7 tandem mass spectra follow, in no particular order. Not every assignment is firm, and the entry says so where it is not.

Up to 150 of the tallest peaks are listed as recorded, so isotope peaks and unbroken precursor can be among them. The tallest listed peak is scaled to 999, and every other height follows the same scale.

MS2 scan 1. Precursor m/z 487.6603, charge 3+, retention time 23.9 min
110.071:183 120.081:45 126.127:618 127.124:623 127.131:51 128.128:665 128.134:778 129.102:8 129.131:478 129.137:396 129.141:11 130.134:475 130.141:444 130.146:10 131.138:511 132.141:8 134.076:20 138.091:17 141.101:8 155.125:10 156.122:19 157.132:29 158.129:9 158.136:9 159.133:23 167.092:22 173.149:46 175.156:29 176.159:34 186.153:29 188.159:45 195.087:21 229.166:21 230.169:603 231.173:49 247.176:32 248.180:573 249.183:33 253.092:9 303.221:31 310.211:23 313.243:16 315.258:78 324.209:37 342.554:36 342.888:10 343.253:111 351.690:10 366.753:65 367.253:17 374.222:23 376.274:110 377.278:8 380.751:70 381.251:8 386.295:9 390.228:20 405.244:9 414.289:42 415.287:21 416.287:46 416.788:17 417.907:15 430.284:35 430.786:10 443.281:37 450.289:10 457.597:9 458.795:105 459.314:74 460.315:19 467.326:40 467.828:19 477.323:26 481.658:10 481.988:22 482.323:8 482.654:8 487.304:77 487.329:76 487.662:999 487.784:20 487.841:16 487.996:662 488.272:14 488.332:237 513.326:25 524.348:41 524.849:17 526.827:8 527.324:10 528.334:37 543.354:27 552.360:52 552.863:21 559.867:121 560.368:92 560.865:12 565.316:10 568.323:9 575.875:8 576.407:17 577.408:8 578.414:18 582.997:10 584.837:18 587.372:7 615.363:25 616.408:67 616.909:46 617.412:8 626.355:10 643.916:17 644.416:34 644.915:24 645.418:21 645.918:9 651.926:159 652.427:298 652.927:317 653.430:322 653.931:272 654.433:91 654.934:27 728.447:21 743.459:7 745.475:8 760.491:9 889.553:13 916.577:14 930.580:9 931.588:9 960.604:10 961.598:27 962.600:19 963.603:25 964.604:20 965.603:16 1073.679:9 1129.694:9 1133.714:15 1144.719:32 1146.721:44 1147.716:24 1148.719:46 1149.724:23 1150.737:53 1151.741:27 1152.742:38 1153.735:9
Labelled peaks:
487.662	precursor^3+
128.134	reporter ion
128.128	reporter ion
487.996	precursor^3+ isotope
127.124	reporter ion
126.127	reporter ion
230.169	cleaved tag
131.138	reporter ion
129.131	reporter ion
130.134	reporter ion
130.141	reporter ion
129.137	reporter ion
488.332	precursor^3+ 2nd isotope
559.867	y6^2+
343.253	b1
376.274	y1
560.368	y6^2+ isotope
315.258	a1
127.131	reporter ion
231.173	cleaved tag isotope
414.289	b2
524.348	y5^2+
467.326	y4^2+
528.334	b3
543.354	b6^2+
615.363	b4
481.988	precursor-NH3^3+
728.447	b5
467.828	y4^2+ isotope
524.849	y5^2+ isotope
560.865	y6^2+ 2nd isotope
129.141	reporter ion
130.146	reporter ion
481.658	precursor-H2O^3+
386.295	a2
132.141	reporter ion isotope
377.278	y1 isotope
482.654	precursor-NH3^3+ 2nd isotope
482.323	precursor-NH3^3+ isotope
587.372	a4
Hits: {"[+229.1629]-IANSLK[+229.1629]K[+229.1629]": "90%"}
PTMs: a TMT 6/10/11-plex tag on the N-terminus, a TMT 6/10/11-plex tag on K6 and a TMT 6/10/11-plex tag on K7

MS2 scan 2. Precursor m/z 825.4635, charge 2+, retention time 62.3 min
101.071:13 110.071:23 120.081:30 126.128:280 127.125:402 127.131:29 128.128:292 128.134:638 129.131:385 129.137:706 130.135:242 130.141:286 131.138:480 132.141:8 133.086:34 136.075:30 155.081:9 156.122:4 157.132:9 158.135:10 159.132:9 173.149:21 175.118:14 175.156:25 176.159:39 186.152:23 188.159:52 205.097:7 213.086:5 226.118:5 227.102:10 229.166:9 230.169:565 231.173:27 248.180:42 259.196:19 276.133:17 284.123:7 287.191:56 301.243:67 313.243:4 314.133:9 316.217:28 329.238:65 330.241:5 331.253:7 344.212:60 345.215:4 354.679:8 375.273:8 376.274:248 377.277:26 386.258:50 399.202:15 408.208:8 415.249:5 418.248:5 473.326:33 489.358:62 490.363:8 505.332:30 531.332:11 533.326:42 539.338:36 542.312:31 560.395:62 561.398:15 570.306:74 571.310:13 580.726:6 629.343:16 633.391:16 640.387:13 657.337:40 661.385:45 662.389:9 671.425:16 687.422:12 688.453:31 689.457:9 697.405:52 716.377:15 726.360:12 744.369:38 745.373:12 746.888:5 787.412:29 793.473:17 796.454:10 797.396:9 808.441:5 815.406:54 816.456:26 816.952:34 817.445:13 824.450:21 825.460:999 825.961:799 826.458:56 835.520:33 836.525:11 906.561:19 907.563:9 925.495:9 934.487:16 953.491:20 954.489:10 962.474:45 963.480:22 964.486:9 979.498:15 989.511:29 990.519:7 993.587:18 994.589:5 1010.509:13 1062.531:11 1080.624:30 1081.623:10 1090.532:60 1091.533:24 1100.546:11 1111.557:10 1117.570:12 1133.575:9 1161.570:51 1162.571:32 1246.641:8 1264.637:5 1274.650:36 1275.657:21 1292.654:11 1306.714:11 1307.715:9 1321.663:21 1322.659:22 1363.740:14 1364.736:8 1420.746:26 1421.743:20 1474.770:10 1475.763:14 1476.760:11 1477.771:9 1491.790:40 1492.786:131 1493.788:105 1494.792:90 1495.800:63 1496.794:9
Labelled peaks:
825.460	precursor^2+
825.961	precursor^2+ isotope
129.137	reporter ion
128.134	reporter ion
230.169	cleaved tag
131.138	reporter ion
127.125	reporter ion
129.131	reporter ion
128.128	reporter ion
130.141	reporter ion
126.128	reporter ion
376.274	y1
130.135	reporter ion
570.306	b4
560.395	y3
489.358	y2
1090.532	b9
344.212	b2
826.458	precursor^2+ 2nd isotope
287.191	b1
815.406	b7
1161.570	b10
962.474	b8
657.337	b5
744.369	b6
1274.650	b11
816.952	precursor-NH3^2+
835.520	y5
1162.571	b10 isotope
542.312	a4
688.453	y4
120.081	Imm-F
1080.624	y8
127.131	reporter ion
787.412	a7
316.217	a2
231.173	cleaved tag isotope
816.456	precursor-H2O^2+
377.277	y1 isotope
1091.533	b9 isotope
963.480	b8 isotope
1275.657	b11 isotope
906.561	y6
259.196	a1
993.587	y7
629.343	a5
671.425	y4-NH3
561.398	y3 isotope
716.377	a6
1363.740	y11
101.071	Imm-Q
571.310	b4 isotope
745.373	b6 isotope
726.360	b6-H2O
1306.714	y10
836.525	y5 isotope
1062.531	a9
1081.623	y8 isotope
797.396	b7-H2O
1307.715	y10 isotope
314.133	int(PES)
1133.575	a10
964.486	b8 2nd isotope
907.563	y6 isotope
689.457	y4 isotope
132.141	reporter ion isotope
1364.736	y11 isotope
490.363	y2 isotope
284.123	int(GPE)
994.589	y7 isotope
345.215	b2 isotope
Hits: {"[+229.1629]-GGPESSAFQALK[+229.1629]": "99%"}
PTMs: a TMT 6/10/11-plex tag on the N-terminus and a TMT 6/10/11-plex tag on K12

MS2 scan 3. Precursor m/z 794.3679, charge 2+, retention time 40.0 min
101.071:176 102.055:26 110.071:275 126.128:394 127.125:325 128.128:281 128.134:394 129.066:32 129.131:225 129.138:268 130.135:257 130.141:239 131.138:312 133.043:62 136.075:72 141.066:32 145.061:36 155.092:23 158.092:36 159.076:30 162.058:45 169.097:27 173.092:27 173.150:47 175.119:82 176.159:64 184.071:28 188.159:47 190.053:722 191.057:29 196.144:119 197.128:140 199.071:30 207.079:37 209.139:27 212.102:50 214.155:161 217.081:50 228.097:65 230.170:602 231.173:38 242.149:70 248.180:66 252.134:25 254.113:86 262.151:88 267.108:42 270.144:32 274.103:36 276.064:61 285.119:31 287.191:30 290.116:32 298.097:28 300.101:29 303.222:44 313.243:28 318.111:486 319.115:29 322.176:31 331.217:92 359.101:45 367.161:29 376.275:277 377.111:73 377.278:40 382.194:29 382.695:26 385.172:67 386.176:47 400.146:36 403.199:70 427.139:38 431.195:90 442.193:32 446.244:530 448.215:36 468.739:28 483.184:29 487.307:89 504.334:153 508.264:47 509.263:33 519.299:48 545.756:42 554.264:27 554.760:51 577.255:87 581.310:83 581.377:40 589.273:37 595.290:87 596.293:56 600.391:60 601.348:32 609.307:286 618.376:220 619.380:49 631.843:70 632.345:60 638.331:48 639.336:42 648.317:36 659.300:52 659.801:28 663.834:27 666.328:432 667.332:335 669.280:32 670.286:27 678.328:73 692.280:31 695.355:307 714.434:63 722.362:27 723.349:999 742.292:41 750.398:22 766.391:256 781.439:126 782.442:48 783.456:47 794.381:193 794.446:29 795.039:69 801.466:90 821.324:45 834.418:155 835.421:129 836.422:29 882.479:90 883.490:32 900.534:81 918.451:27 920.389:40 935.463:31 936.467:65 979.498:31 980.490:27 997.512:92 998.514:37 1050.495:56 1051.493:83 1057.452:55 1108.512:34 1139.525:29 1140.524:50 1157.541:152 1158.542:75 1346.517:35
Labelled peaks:
190.053	b1
230.170	cleaved tag
318.111	b2
126.128	reporter ion
128.134	reporter ion
127.125	reporter ion
131.138	reporter ion
128.128	reporter ion
376.275	y1
129.138	reporter ion
130.135	reporter ion
130.141	reporter ion
129.131	reporter ion
618.376	y3
101.071	Imm-Q
504.334	y2
1157.541	y7
781.439	y4
997.512	y6
882.479	y5
431.195	b3
487.307	y2-NH3
254.113	b2-CH4SO
1158.542	y7 isotope
377.111	int(C[+57.0215]DT)
136.075	Imm-Y
403.199	a3
133.043	Imm-C(cam)
1140.524	y7-NH3
619.380	y3 isotope
782.442	y4 isotope
359.101	int(C[+57.0215]DT-H2O)
162.058	a1
377.278	y1 isotope
231.173	cleaved tag isotope
998.514	y6 isotope
290.116	a2
883.490	y5 isotope
601.348	y3-NH3
979.498	y6-H2O
1139.525	y7-H2O
191.057	b1 isotope
300.101	b2-H2O
319.115	b2 isotope
Hits: {"[+42.0106]-M[+15.9949]QIC[+57.0215]DTYNQK[+229.1629]": "99%"}
PTMs: acetylation on the N-terminus, oxidation on M1, carbamidomethylation on C4 and a TMT 6/10/11-plex tag on K10

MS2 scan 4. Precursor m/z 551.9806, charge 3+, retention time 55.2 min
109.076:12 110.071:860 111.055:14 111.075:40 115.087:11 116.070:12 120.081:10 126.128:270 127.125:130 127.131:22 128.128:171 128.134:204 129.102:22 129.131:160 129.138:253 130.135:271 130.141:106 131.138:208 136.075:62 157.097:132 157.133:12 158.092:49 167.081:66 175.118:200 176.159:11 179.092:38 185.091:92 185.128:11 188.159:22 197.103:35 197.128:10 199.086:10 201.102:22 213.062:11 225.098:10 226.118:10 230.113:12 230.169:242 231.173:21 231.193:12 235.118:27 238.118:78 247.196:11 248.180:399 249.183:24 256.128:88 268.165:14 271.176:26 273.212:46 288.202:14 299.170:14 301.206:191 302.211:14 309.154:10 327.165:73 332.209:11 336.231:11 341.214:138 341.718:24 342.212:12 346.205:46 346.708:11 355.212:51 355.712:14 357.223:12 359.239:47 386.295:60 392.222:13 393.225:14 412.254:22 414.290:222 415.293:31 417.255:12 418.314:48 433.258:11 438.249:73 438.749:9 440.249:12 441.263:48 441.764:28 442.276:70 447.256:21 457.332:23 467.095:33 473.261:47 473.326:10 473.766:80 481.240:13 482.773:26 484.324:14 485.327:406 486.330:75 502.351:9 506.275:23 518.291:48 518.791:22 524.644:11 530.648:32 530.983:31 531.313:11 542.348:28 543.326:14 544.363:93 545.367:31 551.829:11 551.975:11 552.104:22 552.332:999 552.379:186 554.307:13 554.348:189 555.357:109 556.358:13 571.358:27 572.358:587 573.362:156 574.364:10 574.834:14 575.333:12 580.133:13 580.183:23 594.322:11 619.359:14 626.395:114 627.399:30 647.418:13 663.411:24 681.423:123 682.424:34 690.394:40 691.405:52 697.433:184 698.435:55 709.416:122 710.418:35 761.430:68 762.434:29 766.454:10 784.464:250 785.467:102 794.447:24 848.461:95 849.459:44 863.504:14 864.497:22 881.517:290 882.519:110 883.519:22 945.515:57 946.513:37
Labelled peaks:
110.071	Imm-H
572.358	b4
485.327	b3
881.517	y9-CH4SO
130.135	reporter ion
126.128	reporter ion
129.138	reporter ion
784.464	y8-CH4SO
230.169	cleaved tag
414.290	b2
131.138	reporter ion
128.134	reporter ion
175.118	y1
301.206	b1
554.348	b4-H2O
697.433	y7-CH4SO
128.128	reporter ion
129.131	reporter ion
573.362	b4 isotope
157.097	int(PS-CO)
127.125	reporter ion
681.423	a5
709.416	b5
626.395	y6-CH4SO
882.519	y9-CH4SO isotope
555.357	y5-CH4SO
130.141	reporter ion
785.467	y8-CH4SO isotope
848.461	y8
544.363	a4
185.091	int(PS)
256.128	int(PSA)
473.766	b8-H2O^2+
238.118	int(PSA-H2O)
486.330	b3 isotope
438.249	b7-H2O^2+
327.165	int(PSAA)
442.276	y4-CH4SO
761.430	y7
167.081	int(PS-H2O)
386.295	a2
945.515	y9
698.435	y7-CH4SO isotope
691.405	b5-H2O
355.212	b5^2+
158.092	y1-NH3
518.291	b9^2+
441.263	y9-CH4SO^2+
359.239	y3
473.261	y9^2+
346.205	b5-H2O^2+
273.212	a1
849.459	y8 isotope
111.075	Imm-H isotope
690.394	y6
946.513	y9 isotope
710.418	b5 isotope
197.103	int(SH-CO)
682.424	a5 isotope
530.648	precursor-CH4SO^3+
415.293	b2 isotope
545.367	a4 isotope
530.983	precursor-CH4SO^3+ isotope
627.399	y6-CH4SO isotope
762.434	y7 isotope
441.764	y9-CH4SO^2+ isotope
235.118	int(HP)
271.176	y2-NH3
482.773	b8^2+
457.332	a3
506.275	y4
518.791	b9^2+ isotope
127.131	reporter ion
883.519	y9-CH4SO 2nd isotope
231.173	cleaved tag isotope
447.256	b7^2+
288.202	y2
355.712	b5^2+ isotope
574.834	b10^2+
302.211	b1 isotope
619.359	y5
556.358	y5-CH4SO isotope
440.249	int(PSAAL)
575.333	b10^2+ isotope
342.212	y3-NH3
157.133	int(IA-CO)
230.113	int(SAA)
185.128	int(IA)
531.313	precursor-CH4SO^3+ 2nd isotope
346.708	b5-H2O^2+ isotope
574.364	b4 2nd isotope
225.098	int(SH)
438.749	b7-H2O^2+ isotope
Hits: {"[+229.1629]-AIASHPSAALM[+15.9949]ALR": "99%"}
PTMs: a TMT 6/10/11-plex tag on the N-terminus and oxidation on M11

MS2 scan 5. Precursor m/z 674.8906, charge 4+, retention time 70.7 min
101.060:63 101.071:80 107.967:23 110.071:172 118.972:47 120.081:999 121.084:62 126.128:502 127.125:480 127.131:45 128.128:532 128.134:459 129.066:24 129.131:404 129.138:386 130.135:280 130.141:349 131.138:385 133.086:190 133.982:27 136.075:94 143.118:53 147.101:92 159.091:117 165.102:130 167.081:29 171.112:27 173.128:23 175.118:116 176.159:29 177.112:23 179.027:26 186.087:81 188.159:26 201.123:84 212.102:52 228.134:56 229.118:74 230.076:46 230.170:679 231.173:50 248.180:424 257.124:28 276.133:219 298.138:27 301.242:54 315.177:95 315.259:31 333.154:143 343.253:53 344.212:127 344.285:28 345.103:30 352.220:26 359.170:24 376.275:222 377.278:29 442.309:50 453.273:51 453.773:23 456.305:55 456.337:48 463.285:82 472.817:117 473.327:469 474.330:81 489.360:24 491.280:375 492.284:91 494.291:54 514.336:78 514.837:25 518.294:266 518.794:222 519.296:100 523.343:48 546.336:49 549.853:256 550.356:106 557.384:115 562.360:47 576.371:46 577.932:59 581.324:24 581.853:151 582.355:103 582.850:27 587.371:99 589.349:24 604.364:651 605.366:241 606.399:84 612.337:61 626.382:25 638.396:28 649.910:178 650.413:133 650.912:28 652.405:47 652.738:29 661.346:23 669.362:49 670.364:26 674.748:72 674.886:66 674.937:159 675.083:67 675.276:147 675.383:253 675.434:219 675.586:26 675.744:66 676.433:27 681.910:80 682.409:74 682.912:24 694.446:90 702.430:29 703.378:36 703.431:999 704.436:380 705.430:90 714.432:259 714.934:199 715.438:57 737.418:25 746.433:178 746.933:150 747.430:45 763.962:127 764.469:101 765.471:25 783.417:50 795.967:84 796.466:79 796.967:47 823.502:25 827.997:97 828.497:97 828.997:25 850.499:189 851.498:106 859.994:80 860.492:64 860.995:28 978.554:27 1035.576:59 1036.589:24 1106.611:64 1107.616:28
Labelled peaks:
120.081	Imm-F
703.431	b4
230.170	cleaved tag
604.364	b3
128.128	reporter ion
126.128	reporter ion
127.125	reporter ion
473.327	y2
128.134	reporter ion
129.131	reporter ion
129.138	reporter ion
131.138	reporter ion
704.436	b4 isotope
491.280	b2
130.141	reporter ion
130.135	reporter ion
714.432	y9-CH4SO^2+
549.853	y6-CH4SO^2+
605.366	b3 isotope
376.275	y1
276.133	int(FQ)
675.434	a4
714.934	y9-CH4SO^2+ isotope
850.499	b5
746.433	y9^2+
649.910	y8-CH4SO^2+
581.853	y6^2+
746.933	y9^2+ isotope
333.154	int(FQG)
650.413	y8-CH4SO^2+ isotope
344.212	b1
763.962	y10-CH4SO^2+
472.817	y4^2+
851.498	b5 isotope
550.356	y6-CH4SO^2+ isotope
582.355	y6^2+ isotope
764.469	y10-CH4SO^2+ isotope
587.371	y3
827.997	y12-CH4SO^2+
828.497	y12-CH4SO^2+ isotope
492.284	b2 isotope
795.967	y10^2+
201.123	int(SI)
606.399	y7-CH4SO^2+
463.285	a2
186.087	int(QG)
474.330	y2 isotope
681.910	y8^2+
859.994	y12^2+
101.071	Imm-Q
796.466	y10^2+ isotope
514.336	y5-CH4SO^2+
229.118	int(VE)
682.409	y8^2+ isotope
674.886	precursor^4+
1106.611	b8
860.492	y12^2+ isotope
121.084	Imm-F isotope
1035.576	b7
715.438	y9-CH4SO^2+ 2nd isotope
228.134	int(GAV)
456.305	y2-NH3
143.118	int(AV-CO)
212.102	int(NP)
231.173	cleaved tag isotope
546.336	y5^2+
796.967	y10^2+ 2nd isotope
576.371	a3
747.430	y9^2+ 2nd isotope
127.131	reporter ion
377.278	y1 isotope
638.396	y7^2+
860.995	y12^2+ 2nd isotope
1107.616	b8 isotope
257.124	int(QGA)
650.912	y8-CH4SO^2+ 2nd isotope
978.554	b6
171.112	int(AV)
676.433	a4 isotope
828.997	y12-CH4SO^2+ 2nd isotope
514.837	y5-CH4SO^2+ isotope
682.912	y8^2+ 2nd isotope
129.066	int(GA)
173.128	int(SI-CO)
Hits: {"[+229.1629]-NFLVFQGAVESIAM[+15.9949]K[+229.1629]NPK[+229.1629]": "99%"}
PTMs: a TMT 6/10/11-plex tag on the N-terminus, oxidation on M14, a TMT 6/10/11-plex tag on K15 and a TMT 6/10/11-plex tag on K18

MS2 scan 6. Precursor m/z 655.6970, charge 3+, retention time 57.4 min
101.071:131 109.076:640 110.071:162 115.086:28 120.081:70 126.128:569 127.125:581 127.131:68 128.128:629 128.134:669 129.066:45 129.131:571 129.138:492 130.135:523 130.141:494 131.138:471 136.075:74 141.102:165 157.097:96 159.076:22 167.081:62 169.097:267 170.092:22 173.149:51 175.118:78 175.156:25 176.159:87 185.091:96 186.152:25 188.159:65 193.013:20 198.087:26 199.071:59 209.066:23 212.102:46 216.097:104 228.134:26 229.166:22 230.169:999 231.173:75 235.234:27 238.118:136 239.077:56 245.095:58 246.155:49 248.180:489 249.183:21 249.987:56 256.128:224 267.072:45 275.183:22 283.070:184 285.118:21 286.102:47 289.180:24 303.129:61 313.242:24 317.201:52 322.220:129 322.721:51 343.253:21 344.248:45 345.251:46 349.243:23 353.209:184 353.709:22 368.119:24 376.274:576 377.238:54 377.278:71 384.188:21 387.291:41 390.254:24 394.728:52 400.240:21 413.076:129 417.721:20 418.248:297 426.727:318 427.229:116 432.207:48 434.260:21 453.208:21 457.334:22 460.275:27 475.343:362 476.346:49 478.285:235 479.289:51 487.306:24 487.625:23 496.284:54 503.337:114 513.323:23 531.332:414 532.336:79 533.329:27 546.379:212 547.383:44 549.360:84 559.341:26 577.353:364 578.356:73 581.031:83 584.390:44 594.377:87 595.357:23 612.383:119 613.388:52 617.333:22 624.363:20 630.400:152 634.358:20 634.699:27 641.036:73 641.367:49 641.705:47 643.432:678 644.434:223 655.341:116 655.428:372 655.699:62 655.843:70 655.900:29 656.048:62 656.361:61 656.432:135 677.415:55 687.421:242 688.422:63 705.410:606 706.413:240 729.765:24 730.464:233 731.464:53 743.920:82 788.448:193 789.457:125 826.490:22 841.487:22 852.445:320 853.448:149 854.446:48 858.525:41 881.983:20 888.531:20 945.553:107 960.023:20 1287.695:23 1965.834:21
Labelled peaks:
230.169	cleaved tag
643.432	y4
128.134	reporter ion
128.128	reporter ion
705.410	b4
127.125	reporter ion
376.274	y1
129.131	reporter ion
126.128	reporter ion
130.135	reporter ion
130.141	reporter ion
129.138	reporter ion
131.138	reporter ion
577.353	b3
475.343	y2
852.445	b5
706.413	b4 isotope
478.285	b2
730.464	y5
256.128	int(PAS)
644.434	y4 isotope
546.379	y3
788.448	b5-CH4SO
853.448	b5 isotope
238.118	int(PAS-H2O)
101.071	Imm-Q
322.220	y4^2+
789.457	b5-CH4SO isotope
945.553	y7
549.360	a3
231.173	cleaved tag isotope
578.356	b3 isotope
377.278	y1 isotope
120.081	Imm-F
127.131	reporter ion
655.699	precursor^3+
303.129	int(SQS)
677.415	a4
377.238	b1
731.464	y5 isotope
479.289	b2 isotope
322.721	y4^2+ isotope
476.346	y2 isotope
854.446	b5 2nd isotope
547.383	y3 isotope
858.525	y6
460.275	b2-H2O
559.341	b3-H2O
349.243	a1
457.334	y2-H2O
841.487	y6-NH3
285.118	int(SQS-H2O)
384.188	int(PASQ)
Hits: {"[+229.1629]-FTVQM[+15.9949]PASQSPAVK[+229.1629]": "99%"}
PTMs: a TMT 6/10/11-plex tag on the N-terminus, oxidation on M5 and a TMT 6/10/11-plex tag on K14

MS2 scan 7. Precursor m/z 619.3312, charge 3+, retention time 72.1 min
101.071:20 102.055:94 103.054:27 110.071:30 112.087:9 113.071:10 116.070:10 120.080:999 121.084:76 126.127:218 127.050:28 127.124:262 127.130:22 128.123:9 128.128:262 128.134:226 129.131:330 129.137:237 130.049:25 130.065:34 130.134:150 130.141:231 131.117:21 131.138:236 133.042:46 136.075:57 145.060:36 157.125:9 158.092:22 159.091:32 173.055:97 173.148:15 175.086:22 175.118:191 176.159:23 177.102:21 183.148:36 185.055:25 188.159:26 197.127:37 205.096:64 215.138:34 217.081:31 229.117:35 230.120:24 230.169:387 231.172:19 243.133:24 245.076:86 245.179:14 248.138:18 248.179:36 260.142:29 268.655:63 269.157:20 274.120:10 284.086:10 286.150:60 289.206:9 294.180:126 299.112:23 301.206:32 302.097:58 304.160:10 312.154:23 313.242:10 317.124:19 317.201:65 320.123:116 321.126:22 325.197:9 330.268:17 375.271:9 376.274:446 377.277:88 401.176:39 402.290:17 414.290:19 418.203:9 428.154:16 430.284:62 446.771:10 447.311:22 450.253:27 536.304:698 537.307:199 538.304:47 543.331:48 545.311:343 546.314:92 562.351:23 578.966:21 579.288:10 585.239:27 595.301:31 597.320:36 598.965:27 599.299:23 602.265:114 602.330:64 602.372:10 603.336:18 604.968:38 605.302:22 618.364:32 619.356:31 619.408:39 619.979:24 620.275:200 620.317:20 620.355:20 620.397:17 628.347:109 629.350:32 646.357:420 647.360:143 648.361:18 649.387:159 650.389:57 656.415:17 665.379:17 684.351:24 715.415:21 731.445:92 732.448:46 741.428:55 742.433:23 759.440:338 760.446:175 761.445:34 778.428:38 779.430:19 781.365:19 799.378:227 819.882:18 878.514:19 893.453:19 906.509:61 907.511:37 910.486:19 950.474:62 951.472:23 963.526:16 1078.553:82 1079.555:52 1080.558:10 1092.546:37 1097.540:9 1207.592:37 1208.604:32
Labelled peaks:
376.274	y1
230.169	cleaved tag
759.440	b5
129.131	reporter ion
128.128	reporter ion
127.124	reporter ion
129.137	reporter ion
131.138	reporter ion
130.141	reporter ion
128.134	reporter ion
126.127	reporter ion
760.446	b5 isotope
649.387	y3
130.134	reporter ion
102.055	Imm-E
377.277	y1 isotope
650.389	y3 isotope
741.428	b5-H2O
133.042	Imm-C(cam)
1207.592	b9
761.445	b5 2nd isotope
1208.604	b9 isotope
742.433	b5-H2O isotope
127.130	reporter ion
231.172	cleaved tag isotope
245.179	y2^2+
325.197	y3^2+
128.123	reporter ion
1097.540	y7
Hits: {"[+229.1629]-LIMDGM[+15.9949]TEAC[+57.0215]IK[+229.1629]": "20%", "[+229.1629]-LIM[+15.9949]DGMTEAC[+57.0215]IK[+229.1629]": "15%", "something unlisted": "65%"}
Same sequence; the site is what is uncertain.

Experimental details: The sample was obtained from Mus musculus. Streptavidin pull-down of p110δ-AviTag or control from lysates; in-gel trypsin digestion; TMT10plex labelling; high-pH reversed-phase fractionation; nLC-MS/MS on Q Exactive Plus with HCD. Conditions of this sample: material: CD4+ T cell blasts; extract: streptavidin affinity purification; mixed: p110δ-AviTag vs control pull-down, unstimulated vs TCR-stimulated. Protein digestion was performed with trypsin. MS2 spectra: HCD, acquired on Q Exactive Plus.